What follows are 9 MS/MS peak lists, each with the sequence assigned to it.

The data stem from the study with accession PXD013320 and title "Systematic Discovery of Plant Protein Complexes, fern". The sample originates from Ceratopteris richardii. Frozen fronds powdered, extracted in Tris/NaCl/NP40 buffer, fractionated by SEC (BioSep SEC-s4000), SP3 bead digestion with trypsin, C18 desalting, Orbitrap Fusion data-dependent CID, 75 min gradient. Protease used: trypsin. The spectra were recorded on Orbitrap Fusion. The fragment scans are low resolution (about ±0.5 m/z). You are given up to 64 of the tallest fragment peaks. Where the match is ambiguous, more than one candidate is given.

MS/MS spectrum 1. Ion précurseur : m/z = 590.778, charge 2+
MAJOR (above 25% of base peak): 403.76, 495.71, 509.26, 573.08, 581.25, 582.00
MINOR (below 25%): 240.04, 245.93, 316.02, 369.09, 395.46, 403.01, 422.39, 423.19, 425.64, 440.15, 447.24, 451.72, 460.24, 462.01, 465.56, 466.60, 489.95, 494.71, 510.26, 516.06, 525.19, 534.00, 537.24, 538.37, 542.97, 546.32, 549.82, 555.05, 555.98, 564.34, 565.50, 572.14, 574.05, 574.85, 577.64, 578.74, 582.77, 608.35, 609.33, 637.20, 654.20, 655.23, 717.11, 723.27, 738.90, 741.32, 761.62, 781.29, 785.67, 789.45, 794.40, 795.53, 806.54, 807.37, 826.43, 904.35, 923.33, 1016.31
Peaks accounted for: 240.04 b2-18; 369.09 b3-18; 422.39 y3; 440.15 b4-18; 509.26 y4; 510.26 y4 iso1; 555.05 b5-18; 555.98 b5-18 iso1; 573.08 b5; 582.00 precursor-18^2; 608.35 y5; 609.33 y5 iso1; 654.20 b6-18; 723.27 y6; 741.32 b7-18; 794.40 y7; 923.33 y8; 1016.31 b9-18
Top hit: EQEADVSQFK (confidence 99%)
Molecular formula: C50H77N13O20; Observed mass: 1179.541 Da

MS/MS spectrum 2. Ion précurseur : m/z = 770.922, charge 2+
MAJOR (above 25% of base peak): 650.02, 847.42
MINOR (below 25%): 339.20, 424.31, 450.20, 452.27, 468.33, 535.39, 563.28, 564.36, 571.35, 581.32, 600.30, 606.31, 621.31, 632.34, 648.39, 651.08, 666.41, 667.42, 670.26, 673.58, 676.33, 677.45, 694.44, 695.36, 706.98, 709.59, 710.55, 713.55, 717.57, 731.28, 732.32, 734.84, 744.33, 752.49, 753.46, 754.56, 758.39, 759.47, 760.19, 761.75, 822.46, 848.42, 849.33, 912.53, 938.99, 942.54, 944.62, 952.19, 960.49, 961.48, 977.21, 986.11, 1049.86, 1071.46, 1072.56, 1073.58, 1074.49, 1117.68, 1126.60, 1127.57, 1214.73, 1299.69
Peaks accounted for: 450.20 b4-18; 563.28 b5-18; 581.32 b5; 650.02 y11^2; 676.33 b6-18; 694.44 b6; 695.36 b6 iso1; 847.42 y7; 848.42 y7 iso1; 942.54 y8-18; 960.49 y8; 961.48 y8 iso1; 1073.58 y9; 1074.49 y9 iso1
Top hit: ELPQILPEGFLER (confidence 95%)
Molecular formula: C71H113N17O21; From protein: Glycosyltransferase (KP509_14G012700, A0A8T2T7Z7); Species: Ceratopteris richardii; Observed mass: 1539.829 Da

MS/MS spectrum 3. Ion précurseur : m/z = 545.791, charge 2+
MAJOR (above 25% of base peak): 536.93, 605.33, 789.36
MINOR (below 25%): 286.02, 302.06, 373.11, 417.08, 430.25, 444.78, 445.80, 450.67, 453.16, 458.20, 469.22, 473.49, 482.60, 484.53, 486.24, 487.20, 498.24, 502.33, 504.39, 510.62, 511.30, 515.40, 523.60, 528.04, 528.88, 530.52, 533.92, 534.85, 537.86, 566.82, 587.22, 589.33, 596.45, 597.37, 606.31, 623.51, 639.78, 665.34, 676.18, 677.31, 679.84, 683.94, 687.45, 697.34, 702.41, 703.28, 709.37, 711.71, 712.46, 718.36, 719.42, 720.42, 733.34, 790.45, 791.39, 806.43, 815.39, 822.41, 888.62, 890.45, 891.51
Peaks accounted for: 302.06 b3; 373.11 b4; 458.20 a5; 486.24 b5; 536.93 precursor-18^2; 587.22 b6; 605.33 y5; 702.41 b7; 718.36 y6; 719.42 y6 iso1; 789.36 y7; 790.45 y7 iso1; 815.39 b8
Top hit: SDVALTDLTR (confidence 99%)
Molecular formula: C45H79N13O18; Observed mass: 1089.567 Da

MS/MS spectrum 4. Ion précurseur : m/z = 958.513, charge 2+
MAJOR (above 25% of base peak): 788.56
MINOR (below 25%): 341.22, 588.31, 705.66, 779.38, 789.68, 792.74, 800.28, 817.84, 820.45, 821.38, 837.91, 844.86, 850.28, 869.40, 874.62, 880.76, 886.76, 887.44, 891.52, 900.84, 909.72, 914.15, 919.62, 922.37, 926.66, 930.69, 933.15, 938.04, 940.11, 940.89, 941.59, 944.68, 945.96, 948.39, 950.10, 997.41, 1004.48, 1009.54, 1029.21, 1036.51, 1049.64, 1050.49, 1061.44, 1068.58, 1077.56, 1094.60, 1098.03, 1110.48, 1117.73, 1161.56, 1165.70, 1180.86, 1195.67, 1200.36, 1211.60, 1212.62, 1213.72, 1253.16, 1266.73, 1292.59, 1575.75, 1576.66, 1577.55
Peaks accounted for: 341.22 b3; 779.38 y7; 788.56 y15^2; 837.91 y16^2; 850.28 y8; 891.52 a9; 919.62 b9; 997.41 y9; 1049.64 b10-17; 1110.48 y10; 1211.60 y11; 1212.62 y11 iso1; 1575.75 y15; 1576.66 y15 iso1
Top hit: QLVPPGITIFAPDDSAFK (confidence 90%)
Molecular formula: C90H138N20O26; From protein: FAS1 domain-containing protein (KP509_21G040700, A0A8T2SB92); Species: Ceratopteris richardii; Observed mass: 1915.011 Da

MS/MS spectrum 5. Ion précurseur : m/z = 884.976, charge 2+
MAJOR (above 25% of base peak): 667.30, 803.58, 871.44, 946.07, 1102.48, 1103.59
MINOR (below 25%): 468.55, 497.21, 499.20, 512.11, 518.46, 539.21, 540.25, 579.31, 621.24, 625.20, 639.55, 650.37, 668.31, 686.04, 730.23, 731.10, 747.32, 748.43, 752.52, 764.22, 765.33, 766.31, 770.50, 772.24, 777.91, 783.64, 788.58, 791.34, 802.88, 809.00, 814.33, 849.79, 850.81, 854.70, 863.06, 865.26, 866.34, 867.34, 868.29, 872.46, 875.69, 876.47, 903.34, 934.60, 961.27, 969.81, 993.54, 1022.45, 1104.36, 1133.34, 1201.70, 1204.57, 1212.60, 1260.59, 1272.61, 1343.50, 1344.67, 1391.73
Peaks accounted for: 497.21 b5; 650.37 b7-17; 667.30 b7; 668.31 b7 iso1; 730.23 y7-18; 747.32 b8-17; 748.43 y7; 772.24 y16^2; 993.54 a11; 1102.48 y11; 1103.59 y11 iso1; 1201.70 y12; 1272.61 y13; 1343.50 y14; 1344.67 y14 iso1
Top hit: LLAQAAVPAGELDQASSK (confidence 90%)
Molecular formula: C76H129N21O27; From protein: Uncharacterized protein (KP509_02G017700, A0A8T2V3P0); Species: Ceratopteris richardii; Observed mass: 1767.937 Da

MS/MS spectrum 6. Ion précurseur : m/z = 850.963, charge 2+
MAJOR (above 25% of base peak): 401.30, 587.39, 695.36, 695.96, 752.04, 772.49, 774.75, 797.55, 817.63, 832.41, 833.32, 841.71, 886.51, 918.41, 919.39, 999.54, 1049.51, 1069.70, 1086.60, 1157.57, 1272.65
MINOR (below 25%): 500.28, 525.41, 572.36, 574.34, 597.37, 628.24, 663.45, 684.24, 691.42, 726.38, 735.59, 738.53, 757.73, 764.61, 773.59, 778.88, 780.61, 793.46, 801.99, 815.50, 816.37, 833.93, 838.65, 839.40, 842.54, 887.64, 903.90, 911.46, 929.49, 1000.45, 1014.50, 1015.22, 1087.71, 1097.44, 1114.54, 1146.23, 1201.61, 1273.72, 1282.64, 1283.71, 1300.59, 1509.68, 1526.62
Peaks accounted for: 401.30 y3; 500.28 y4 or y9^2; 587.39 y5; 597.37 b6-18; 684.24 b7-18; 772.49 y7; 773.59 y7 iso1; 815.50 b8; 886.51 y8; 887.64 y8 iso1; 911.46 b9-18; 929.49 b9; 999.54 y9; 1000.45 y9 iso1; 1086.60 y10; 1087.71 y10 iso1; 1097.44 b11-17; 1114.54 b11; 1157.57 y11; 1201.61 b12; 1272.65 y12; 1273.72 y12 iso1; 1282.64 b13-18; 1300.59 b13; 1509.68 b15-17
Top hit: VSELDASLNGQSVLLR (confidence 99%)
Molecular formula: C72H125N21O26; From protein: aspartate--tRNA ligase (KP509_13G011400, A0A8T2TGJ6); Species: Ceratopteris richardii; Observed mass: 1699.911 Da

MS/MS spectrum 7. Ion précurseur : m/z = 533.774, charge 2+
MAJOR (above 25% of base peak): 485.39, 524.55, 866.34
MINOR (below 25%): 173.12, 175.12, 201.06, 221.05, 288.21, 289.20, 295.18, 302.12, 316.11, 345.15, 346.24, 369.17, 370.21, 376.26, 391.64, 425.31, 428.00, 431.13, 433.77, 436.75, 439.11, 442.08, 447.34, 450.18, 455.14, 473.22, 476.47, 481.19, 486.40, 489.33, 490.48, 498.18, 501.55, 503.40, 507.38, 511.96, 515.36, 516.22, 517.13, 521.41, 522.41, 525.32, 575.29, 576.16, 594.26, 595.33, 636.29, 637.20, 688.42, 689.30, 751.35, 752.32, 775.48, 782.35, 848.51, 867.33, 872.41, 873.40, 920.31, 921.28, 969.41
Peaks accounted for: 173.12 a2; 201.06 b2; 316.11 b3; 345.15 y3; 431.13 b4; 433.77 y7^2; 455.14 y4-18; 473.22 y4; 524.55 precursor-18^2; 594.26 b5; 595.33 b5 iso1; 636.29 y5; 637.20 y5 iso1; 751.35 y6; 752.32 y6 iso1; 866.34 y7; 867.33 y7 iso1; 920.31 b8
Top hit: SLDDYKPTK (confidence 99%)
Molecular formula: C47H75N11O17; From protein: Farnesyl pyrophosphate synthase (KP509_05G037300, A0A8T2UKZ0); Species: Ceratopteris richardii; Observed mass: 1065.533 Da

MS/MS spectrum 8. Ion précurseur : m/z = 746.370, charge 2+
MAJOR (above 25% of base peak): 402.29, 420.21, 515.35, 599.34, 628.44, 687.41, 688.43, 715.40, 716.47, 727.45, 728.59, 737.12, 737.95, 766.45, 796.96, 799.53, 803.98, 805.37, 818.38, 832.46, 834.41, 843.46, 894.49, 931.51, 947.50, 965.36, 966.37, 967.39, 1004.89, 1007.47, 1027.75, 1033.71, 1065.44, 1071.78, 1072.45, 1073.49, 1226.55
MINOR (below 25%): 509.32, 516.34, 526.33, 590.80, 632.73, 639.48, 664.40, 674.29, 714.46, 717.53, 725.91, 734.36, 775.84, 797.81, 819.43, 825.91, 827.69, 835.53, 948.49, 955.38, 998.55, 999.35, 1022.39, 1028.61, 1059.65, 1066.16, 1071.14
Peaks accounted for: 420.21 y3; 639.48 y11^2; 674.29 b6; 687.41 y6; 688.43 y6 iso1; 805.37 b7; 818.38 y7; 819.43 y7 iso1; 931.51 y8; 955.38 b9-18; 1059.65 y9; 1072.45 b10; 1073.49 b10 iso1
Top hit: VDM(ox)AQIMPAVSWK (confidence 98%)
Molecular formula: C66H106N16O19S2; From protein: NAD-dependent epimerase/dehydratase domain-containing protein (KP509_17G082800, A0A8T2SW21); Species: Ceratopteris richardii; Observed mass: 1490.725 Da

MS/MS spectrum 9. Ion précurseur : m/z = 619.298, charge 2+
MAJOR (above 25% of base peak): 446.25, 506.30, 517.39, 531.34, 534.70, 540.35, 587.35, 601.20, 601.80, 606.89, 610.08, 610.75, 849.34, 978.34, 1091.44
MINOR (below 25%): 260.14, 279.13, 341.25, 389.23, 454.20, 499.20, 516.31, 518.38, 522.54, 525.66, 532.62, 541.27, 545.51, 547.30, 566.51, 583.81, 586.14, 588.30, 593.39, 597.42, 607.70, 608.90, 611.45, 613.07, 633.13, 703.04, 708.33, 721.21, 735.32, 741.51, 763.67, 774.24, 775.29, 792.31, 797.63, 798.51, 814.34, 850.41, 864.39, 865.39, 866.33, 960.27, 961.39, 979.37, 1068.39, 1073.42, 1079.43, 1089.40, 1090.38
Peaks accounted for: 260.14 y2 or b3; 389.23 b4; 446.25 y3; 499.20 y4-18; 517.39 y4; 518.38 y4 iso1; 540.35 y9^2; 583.81 y10^2; 588.30 y5; 610.08 precursor-18^2; 633.13 b6-17; 721.21 b7; 735.32 y6; 774.24 b8-18; 792.31 b8; 849.34 y7; 850.41 y7 iso1; 961.39 y8-17 or b9-17; 978.34 y8 or b9; 1073.42 b10-18; 1079.43 y9; 1091.44 b10
Top hit: ASTENM(ox)AAWLK (confidence 99%)
Molecular formula: C53H84N14O18S; From protein: Protein disulfide-isomerase (KP509_01G011100, A0A8T2VI33); Species: Ceratopteris richardii; Observed mass: 1236.581 Da